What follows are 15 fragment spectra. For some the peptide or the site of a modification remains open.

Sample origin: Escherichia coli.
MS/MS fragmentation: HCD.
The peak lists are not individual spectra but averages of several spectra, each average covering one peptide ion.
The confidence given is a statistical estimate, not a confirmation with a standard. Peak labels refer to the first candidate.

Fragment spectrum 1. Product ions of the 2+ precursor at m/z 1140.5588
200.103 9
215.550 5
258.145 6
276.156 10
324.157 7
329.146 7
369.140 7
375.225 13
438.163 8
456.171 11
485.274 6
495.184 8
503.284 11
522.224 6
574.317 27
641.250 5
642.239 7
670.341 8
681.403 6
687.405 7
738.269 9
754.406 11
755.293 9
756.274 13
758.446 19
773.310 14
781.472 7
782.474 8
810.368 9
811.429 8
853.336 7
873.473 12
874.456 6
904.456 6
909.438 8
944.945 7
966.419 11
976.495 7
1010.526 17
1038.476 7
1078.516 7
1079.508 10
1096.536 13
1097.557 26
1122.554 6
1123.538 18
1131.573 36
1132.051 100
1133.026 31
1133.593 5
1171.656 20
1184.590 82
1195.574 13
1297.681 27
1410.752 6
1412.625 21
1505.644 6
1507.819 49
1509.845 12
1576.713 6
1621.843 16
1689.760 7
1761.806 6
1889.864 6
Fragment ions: {"b2": 200.103, "y2-H2O": 258.145, "y2": 276.156, "b3": 329.146, "b4-NH3": 369.140, "y3": 375.225, "b5-NH3": 456.171, "y4-H2O": 485.274, "y4": 503.284, "y5": 574.317, "b7-H2O": 641.250, "b7-NH3": 642.239, "y6": 687.405, "y14 2+": 754.406, "b8-H2O": 755.293, "b8-NH3": 756.274, "y7": 758.446, "b8": 773.310, "y15 2+": 811.429, "b9-NH3": 853.336, "y8": 873.473, "y17 2+": 904.456, "b19-NH3 2+": 944.945, "b10-NH3": 966.419, "y19 2+": 976.495, "y9": 1010.526, "b11-H2O": 1078.516, "b11-NH3": 1079.508, "b11": 1096.536, "y10": 1097.557, "parent-H2O 2+": 1131.573, "parent-NH3 2+": 1132.051, "y11": 1184.590, "y12": 1297.681, "y13": 1410.752, "b15-NH3": 1505.644, "y14": 1507.819, "b16-NH3": 1576.713, "y15": 1621.843, "b17-NH3": 1689.760}
Possible identities: {"QAEGSGENPLISSHDALAQVEK": 0.99}
Backbone bonds with an ion: 17 of 21

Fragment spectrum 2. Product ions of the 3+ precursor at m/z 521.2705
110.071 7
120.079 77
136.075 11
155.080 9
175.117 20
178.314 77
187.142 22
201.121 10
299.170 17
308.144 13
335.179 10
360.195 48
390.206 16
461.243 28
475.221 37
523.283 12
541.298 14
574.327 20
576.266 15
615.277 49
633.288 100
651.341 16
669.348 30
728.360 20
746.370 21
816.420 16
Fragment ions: {"immonium F": 120.079, "y1": 175.117, "b3": 299.170, "y6-H2O 2+": 308.144, "y3": 360.195, "y4": 475.221, "b5-H2O": 523.283, "b5": 541.298, "y5": 576.266, "y6-H2O": 615.277, "y6": 633.288, "b6-H2O": 651.341, "b6": 669.348, "y7-H2O": 728.360, "y7": 746.370, "b7": 816.420}
Possible identities: {"QAVLEQFLGTN(deam)GQR": 0.99}
Backbone bonds with an ion: 9 of 13
Protein's organism: Escherichia coli

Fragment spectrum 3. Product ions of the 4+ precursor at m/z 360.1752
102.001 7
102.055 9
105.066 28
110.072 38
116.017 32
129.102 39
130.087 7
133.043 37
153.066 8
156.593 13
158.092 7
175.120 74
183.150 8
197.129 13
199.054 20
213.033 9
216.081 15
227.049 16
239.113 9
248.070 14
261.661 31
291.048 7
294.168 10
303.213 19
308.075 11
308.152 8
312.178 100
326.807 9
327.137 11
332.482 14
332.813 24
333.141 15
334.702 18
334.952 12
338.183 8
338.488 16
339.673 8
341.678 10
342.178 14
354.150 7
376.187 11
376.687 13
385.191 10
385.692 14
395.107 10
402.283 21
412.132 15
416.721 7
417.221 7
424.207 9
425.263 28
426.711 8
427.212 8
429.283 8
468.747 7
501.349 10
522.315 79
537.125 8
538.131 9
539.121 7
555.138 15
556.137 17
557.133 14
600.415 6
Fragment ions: {"immonium E": 102.055, "immonium H": 110.072, "y1-NH3": 158.092, "y1": 175.120, "y2": 338.183, "y6 2+": 424.207, "b4-NH3": 427.212}
Possible identities: {"QLTTM(ox)KEDHYR": 0.90}
Backbone bonds with an ion: 3 of 10

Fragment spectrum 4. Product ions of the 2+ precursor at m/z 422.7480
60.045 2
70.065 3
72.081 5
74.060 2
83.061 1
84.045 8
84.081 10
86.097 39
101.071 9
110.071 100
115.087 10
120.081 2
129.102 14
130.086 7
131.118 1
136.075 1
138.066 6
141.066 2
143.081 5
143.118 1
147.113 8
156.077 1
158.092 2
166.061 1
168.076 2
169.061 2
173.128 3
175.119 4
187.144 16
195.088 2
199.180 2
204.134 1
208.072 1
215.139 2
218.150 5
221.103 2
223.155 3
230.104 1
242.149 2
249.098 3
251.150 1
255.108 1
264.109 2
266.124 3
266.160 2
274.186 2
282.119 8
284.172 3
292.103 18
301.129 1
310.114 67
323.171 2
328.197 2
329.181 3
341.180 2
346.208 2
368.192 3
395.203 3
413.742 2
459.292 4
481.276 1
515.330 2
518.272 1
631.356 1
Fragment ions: {"immonium S": 60.045, "immonium Q-NH3": 84.045, "immonium K-NH3": 84.081, "immonium L/I": 86.097, "a1": 101.071, "y1-H2O": 129.102, "y1-NH3": 130.086, "y1": 147.113, "a2": 158.092, "b2-H2O": 168.076, "b2-NH3": 169.061, "y2": 218.150, "b3-H2O": 255.108, "y3-H2O": 328.197, "y3-NH3": 329.181, "y3": 346.208, "b4-H2O": 368.192, "parent-H2O 2+": 413.742, "y4": 459.292, "b5-H2O": 481.276}
Possible identities: {"QGSLLQAK": 0.99}
Backbone bonds with an ion: 4 of 7
Protein's organism: Escherichia coli

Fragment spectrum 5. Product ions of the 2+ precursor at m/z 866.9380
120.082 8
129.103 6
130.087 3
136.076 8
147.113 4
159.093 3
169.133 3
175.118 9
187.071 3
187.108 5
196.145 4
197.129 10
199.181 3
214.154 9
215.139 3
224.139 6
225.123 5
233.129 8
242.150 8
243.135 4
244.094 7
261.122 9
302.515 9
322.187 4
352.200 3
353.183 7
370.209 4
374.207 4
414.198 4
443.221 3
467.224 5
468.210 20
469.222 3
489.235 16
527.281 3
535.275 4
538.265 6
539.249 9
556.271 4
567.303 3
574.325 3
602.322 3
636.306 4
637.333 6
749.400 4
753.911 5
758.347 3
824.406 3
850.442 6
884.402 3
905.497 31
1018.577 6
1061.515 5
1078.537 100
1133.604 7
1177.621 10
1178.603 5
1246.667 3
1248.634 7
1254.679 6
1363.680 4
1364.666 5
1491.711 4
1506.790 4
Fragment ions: {"immonium F": 120.082, "int. VP-CO": 169.133, "y1": 175.118, "int. DA": 187.071, "int. VP": 197.129, "a2": 214.154, "int. TL": 215.139, "b2-H2O": 224.139, "b2-NH3": 225.123, "b2": 242.150, "int. QD": 244.094, "y2": 322.187, "b3-H2O": 352.200, "b3-NH3": 353.183, "b3": 370.209, "int. QDAV": 414.198, "b4-H2O": 467.224, "b4-NH3": 468.210, "b5-H2O": 538.265, "b5-NH3": 539.249, "b5": 556.271, "y5": 636.306, "b6-H2O": 637.333, "y6": 749.400, "y7": 850.442, "y9-NH3": 1061.515, "y9": 1078.537, "y10": 1177.621, "y11": 1248.634, "y12": 1363.680, "y12 isotope": 1364.666, "y13": 1491.711}
Possible identities: {"QLQDAVPMTLGQEFR": 0.99}
Backbone bonds with an ion: 10 of 14
Protein's organism: Escherichia coli

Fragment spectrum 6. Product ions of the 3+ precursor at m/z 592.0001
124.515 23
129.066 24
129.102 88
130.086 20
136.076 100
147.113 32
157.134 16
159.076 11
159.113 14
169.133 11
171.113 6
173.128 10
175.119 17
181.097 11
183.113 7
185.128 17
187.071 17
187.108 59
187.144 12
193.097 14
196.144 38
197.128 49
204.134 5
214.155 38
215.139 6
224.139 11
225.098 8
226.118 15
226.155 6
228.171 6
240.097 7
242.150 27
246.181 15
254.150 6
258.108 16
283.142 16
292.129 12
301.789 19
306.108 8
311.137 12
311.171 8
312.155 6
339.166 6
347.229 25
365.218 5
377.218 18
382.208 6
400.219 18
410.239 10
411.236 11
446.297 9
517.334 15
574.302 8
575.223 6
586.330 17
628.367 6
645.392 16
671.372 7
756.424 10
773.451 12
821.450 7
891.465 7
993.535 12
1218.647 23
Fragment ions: {"y1-H2O": 129.102, "y1-NH3": 130.086, "immonium Y": 136.076, "y1": 147.113, "a2": 214.155, "y4-NH3 2+": 215.139, "b2-H2O": 224.139, "y2-H2O": 228.171, "b2": 242.150, "y2": 246.181, "int. PQG": 283.142, "b3-H2O": 311.171, "b3-NH3": 312.155, "y3": 347.229, "int. QAVT": 400.219, "b4-H2O": 410.239, "int. KPQG": 411.236, "y4": 446.297, "y5": 517.334, "y6-NH3": 628.367, "y6": 645.392, "y7-NH3": 756.424, "y7": 773.451, "b8-NH3": 821.450, "y9": 993.535, "y11": 1218.647}
Possible identities: {"QISVKPQGYQQAVTVK": 0.99}
Backbone bonds with an ion: 10 of 15
Protein's organism: Escherichia coli

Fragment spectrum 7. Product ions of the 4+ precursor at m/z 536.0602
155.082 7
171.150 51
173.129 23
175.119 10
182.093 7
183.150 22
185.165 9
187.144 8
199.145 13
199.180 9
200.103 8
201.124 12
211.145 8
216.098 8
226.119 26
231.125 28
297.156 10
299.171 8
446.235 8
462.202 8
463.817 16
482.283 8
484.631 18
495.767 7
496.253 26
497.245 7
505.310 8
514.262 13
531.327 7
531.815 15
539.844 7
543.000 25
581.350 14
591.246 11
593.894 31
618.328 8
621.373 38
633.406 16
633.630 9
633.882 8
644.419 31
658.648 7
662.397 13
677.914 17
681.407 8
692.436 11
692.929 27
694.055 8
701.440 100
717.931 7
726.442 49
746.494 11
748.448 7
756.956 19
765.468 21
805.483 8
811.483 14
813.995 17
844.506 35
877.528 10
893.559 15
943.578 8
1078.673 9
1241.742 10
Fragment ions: {"y1": 175.119, "b2-H2O": 182.093, "b2": 200.103, "b3": 299.171, "y8 2+": 463.817, "y14 3+": 543.000, "y10 2+": 593.894, "y11 2+": 644.419, "y12-H2O 2+": 692.436, "y12-NH3 2+": 692.929, "y12 2+": 701.440, "y13-NH3 2+": 756.956, "y13 2+": 765.468, "y14-NH3 2+": 805.483, "y14 2+": 813.995}
Possible identities: {"QAVTN(deam)PQNTLFAIKRLIGR": 0.98}
Backbone bonds with an ion: 9 of 18
Protein's organism: Escherichia coli

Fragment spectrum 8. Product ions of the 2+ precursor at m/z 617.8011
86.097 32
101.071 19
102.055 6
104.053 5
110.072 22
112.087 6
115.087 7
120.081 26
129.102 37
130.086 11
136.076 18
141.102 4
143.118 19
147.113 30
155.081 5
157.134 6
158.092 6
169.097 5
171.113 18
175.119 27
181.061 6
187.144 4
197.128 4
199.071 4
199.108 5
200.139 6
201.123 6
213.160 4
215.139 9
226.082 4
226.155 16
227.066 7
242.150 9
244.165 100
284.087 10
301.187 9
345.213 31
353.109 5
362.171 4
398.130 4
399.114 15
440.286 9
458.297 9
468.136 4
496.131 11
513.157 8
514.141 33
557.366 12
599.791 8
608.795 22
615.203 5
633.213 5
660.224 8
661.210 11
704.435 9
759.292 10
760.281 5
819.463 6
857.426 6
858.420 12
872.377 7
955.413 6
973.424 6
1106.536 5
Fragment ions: {"immonium L/I": 86.097, "a1": 101.071, "immonium F": 120.081, "y1-H2O": 129.102, "y1-NH3": 130.086, "y1": 147.113, "int. TP-CO": 171.113, "int. LT-CO": 187.144, "int. LT-H2O": 197.128, "int. TP": 199.108, "int. VL": 213.160, "int. LT": 215.139, "b2-H2O": 226.082, "y2-H2O": 226.155, "b2-NH3": 227.066, "y2": 244.165, "b3-NH3": 284.087, "y3": 345.213, "int. DFV": 362.171, "b4-H2O": 398.130, "b4-NH3": 399.114, "y4-H2O": 440.286, "y4": 458.297, "b5-H2O": 513.157, "b5-NH3": 514.141, "y5": 557.366, "parent-H2O 2+": 608.795, "b6-H2O": 660.224, "b6-NH3": 661.210, "y6": 704.435, "b7-H2O": 759.292, "b7-NH3": 760.281, "y7": 819.463, "b8-H2O": 872.377, "b9-H2O": 973.424, "y10": 1106.536}
Possible identities: {"QN(deam)GDDFVLTPK": 0.99}
Backbone bonds with an ion: 8 of 10
Protein's organism: Escherichia coli

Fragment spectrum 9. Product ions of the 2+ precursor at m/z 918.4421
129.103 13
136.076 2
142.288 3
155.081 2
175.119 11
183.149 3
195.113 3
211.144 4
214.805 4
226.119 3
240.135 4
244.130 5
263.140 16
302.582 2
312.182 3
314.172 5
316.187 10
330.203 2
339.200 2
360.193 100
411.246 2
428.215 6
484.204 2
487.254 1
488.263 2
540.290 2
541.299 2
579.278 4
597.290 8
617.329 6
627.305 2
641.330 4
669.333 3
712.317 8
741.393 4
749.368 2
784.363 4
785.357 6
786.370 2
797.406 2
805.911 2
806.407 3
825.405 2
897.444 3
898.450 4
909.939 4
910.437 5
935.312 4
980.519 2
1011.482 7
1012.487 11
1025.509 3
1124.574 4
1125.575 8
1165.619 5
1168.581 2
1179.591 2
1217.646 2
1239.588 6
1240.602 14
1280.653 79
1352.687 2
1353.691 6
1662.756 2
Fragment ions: {"y1": 175.119, "y2": 312.182, "y3": 411.246, "b4": 484.204, "y4": 540.290, "b5-H2O": 579.278, "b5": 597.290, "y5": 669.333, "b6": 712.317, "y6": 784.363, "a7": 797.406, "b7": 825.405, "y7": 897.444, "y7 isotope": 898.450, "parent-NH3 2+": 909.939, "parent-NH3 2+ isotope": 910.437, "y8": 1011.482, "y9": 1124.574, "y10": 1239.588, "y11": 1352.687}
Possible identities: {"Q(pyro)DEKLDINIDEEVHR": 0.99}
Backbone bonds with an ion: 11 of 14
Protein's organism: Escherichia coli

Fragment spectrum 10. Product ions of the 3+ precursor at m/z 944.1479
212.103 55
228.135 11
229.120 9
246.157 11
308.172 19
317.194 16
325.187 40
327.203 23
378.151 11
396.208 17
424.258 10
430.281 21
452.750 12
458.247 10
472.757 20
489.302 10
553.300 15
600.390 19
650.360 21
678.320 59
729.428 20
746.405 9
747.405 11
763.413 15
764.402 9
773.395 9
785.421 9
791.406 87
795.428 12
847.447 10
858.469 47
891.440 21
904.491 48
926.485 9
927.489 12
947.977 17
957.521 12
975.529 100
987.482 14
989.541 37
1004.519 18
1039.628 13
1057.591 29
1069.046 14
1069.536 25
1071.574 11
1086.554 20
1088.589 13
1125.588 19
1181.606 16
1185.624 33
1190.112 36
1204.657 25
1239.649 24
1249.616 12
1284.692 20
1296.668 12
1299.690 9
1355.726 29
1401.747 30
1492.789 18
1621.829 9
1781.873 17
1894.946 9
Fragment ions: {"b2": 212.103, "y2": 246.157, "y3": 317.194, "b3": 325.187, "int. NLV": 327.203, "b4": 424.258, "y4": 430.281, "b5": 553.300, "y6": 600.390, "y7": 729.428, "b7": 795.428, "y8": 858.469}
Possible identities: {"PNLVELEILC(cam)EHPVN(deam)N(deam)VEEAVLAAR": 0.99}
Backbone bonds with an ion: 11 of 24

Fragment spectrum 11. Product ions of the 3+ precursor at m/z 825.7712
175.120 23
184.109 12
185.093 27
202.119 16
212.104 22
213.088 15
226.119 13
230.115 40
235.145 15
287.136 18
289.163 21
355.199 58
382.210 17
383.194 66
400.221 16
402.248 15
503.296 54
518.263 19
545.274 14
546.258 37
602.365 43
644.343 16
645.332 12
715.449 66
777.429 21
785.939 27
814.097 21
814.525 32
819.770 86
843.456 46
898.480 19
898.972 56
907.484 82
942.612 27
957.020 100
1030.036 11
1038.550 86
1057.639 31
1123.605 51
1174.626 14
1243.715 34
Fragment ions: {"y1": 175.120, "a2": 202.119, "b2-H2O": 212.104, "b2-NH3": 213.088, "b2": 230.115, "b3": 287.136, "y3": 289.163, "b4-H2O": 382.210, "b4-NH3": 383.194, "b4": 400.221, "y4": 402.248, "y5": 503.296, "b5-H2O": 545.274, "b5-NH3": 546.258, "y6": 602.365, "b6-H2O": 644.343, "b6-NH3": 645.332, "y7": 715.449, "y14-NH3 2+": 777.429, "y14 2+": 785.939, "y8": 814.525, "parent-H2O 3+": 819.770, "y15 2+": 843.456, "y16-H2O 2+": 898.480, "y16-NH3 2+": 898.972, "y16 2+": 907.484, "y9": 942.612, "y17 2+": 957.020, "y18-NH3 2+": 1030.036, "y18 2+": 1038.550, "y10": 1057.639, "y20 2+": 1123.605, "y11": 1243.715}
Possible identities: {"QTGLYVQDQAQWDKVLVTLGGR": 0.99}
Backbone bonds with an ion: 17 of 21

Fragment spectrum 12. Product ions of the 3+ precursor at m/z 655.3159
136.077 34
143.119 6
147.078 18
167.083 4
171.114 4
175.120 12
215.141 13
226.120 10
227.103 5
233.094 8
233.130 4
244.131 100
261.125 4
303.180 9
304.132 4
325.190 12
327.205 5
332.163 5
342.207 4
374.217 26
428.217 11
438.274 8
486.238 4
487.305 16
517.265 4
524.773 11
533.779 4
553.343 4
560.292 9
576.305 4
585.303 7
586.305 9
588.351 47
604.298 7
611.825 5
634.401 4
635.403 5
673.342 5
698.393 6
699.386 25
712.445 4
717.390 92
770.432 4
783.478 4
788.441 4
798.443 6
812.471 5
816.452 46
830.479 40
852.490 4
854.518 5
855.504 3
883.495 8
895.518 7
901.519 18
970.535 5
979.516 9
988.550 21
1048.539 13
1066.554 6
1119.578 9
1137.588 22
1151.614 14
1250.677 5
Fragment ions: {"y10 2+": 576.305, "y11 2+": 611.825, "y10": 1151.614}
Possible identities: {"Q(pyro)MEQELAAFAAHLEQHK": 0.60, "other": 0.40}

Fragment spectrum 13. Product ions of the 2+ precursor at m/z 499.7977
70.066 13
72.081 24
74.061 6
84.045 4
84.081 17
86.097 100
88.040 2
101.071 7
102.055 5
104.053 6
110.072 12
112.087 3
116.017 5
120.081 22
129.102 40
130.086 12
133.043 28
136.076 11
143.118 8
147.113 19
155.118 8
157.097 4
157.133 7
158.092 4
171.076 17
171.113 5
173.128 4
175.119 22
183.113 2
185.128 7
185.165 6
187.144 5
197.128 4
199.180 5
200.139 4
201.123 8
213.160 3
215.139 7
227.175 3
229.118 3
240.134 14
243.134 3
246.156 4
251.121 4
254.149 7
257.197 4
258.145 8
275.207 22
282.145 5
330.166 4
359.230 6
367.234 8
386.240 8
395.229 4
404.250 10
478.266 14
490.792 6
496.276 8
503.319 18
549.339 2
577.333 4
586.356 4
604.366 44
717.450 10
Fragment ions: {"immonium V": 72.081, "immonium T": 74.061, "a1": 84.045, "immonium K-NH3": 84.081, "immonium L/I": 86.097, "immonium E": 102.055, "y1-H2O": 129.102, "y1-NH3": 130.086, "int. GL-CO": 143.118, "y1": 147.113, "int. GL": 171.113, "int. TV-CO": 173.128, "int. TV-H2O": 183.113, "int. LT-CO": 187.144, "int. LT-H2O": 197.128, "int. LL-CO": 199.180, "int. TV": 201.123, "int. LT": 215.139, "int. LL": 227.175, "int. VE": 229.118, "int. EK-H2O": 240.134, "a3": 254.149, "y2-H2O": 257.197, "int. EK": 258.145, "y2": 275.207, "b3": 282.145, "int. TVE": 330.166, "y6 2+": 359.230, "a4": 367.234, "y3-H2O": 386.240, "b4": 395.229, "y3": 404.250, "b5-H2O": 478.266, "parent-H2O 2+": 490.792, "b5": 496.276, "y4": 503.319, "b6-H2O": 577.333, "y5-H2O": 586.356, "y5": 604.366, "y6": 717.450}
Possible identities: {"Q(pyro)GLLTVEKK": 0.99}
Backbone bonds with an ion: 6 of 8
Protein's organism: Escherichia coli

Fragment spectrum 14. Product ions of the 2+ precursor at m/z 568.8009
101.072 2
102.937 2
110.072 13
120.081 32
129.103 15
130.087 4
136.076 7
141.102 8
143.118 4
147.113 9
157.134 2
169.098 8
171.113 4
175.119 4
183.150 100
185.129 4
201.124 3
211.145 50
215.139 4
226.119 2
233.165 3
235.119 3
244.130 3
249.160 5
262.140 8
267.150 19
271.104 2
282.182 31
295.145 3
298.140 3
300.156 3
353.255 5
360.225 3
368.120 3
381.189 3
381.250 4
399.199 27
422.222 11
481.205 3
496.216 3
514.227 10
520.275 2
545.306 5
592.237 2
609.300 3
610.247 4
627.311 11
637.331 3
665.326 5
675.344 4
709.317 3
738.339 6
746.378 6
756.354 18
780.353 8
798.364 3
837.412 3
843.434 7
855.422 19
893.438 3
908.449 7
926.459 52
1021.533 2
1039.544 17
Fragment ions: {"immonium H": 110.072, "y1-H2O": 129.103, "y1-NH3": 130.087, "int. AV-CO": 143.118, "y1": 147.113, "int. LA-CO": 157.134, "int. AV": 171.113, "a2": 183.150, "int. LA": 185.129, "b2": 211.145, "y2-H2O": 244.130, "y2": 262.140, "b3": 282.182, "int. AVE": 300.156, "a4": 353.255, "int. DHD": 368.120, "y3-H2O": 381.189, "b4": 381.250, "y3": 399.199, "int. LDHD": 481.205, "y4-H2O": 496.216, "y4": 514.227, "y9 2+": 520.275, "y5-H2O": 609.300, "y5": 627.311, "y6-H2O": 738.339, "y6": 756.354, "y7-H2O": 837.412, "y7": 855.422, "y8-H2O": 908.449, "y8": 926.459, "y9-H2O": 1021.533, "y9": 1039.544}
Possible identities: {"PLAVELDHDK": 0.99}
Backbone bonds with an ion: 9 of 9

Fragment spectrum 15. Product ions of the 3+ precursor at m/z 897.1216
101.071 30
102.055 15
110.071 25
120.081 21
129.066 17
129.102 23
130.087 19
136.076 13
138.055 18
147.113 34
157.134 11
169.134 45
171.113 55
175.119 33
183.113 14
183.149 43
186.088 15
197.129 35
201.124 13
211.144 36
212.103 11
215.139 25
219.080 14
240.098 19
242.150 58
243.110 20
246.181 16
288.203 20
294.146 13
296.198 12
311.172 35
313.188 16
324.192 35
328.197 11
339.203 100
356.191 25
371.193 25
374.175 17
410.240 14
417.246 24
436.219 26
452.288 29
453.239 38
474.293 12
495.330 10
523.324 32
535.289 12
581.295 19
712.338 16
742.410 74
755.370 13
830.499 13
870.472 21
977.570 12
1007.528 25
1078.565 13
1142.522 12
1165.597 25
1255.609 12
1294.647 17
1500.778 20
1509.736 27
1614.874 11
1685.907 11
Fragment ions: {"immonium Q": 101.071, "immonium E": 102.055, "immonium H": 110.071, "y1": 175.119, "a2": 183.113, "y2": 288.203, "a3": 296.198, "b3": 324.192, "int. QPL": 339.203, "int. LEQ": 371.193, "int. MLE": 374.175, "y3": 417.246, "b4": 453.239, "b5": 581.295, "b6": 712.338, "y6": 742.410, "y13 2+": 755.370, "y7": 870.472, "y8": 1007.528, "y9": 1078.565, "y10": 1165.597, "y11": 1294.647, "y13": 1509.736}
Possible identities: {"Q(pyro)VLEQMLELLSQESAHQPLDEIR": 0.99}
Backbone bonds with an ion: 14 of 22
Protein's organism: Escherichia coli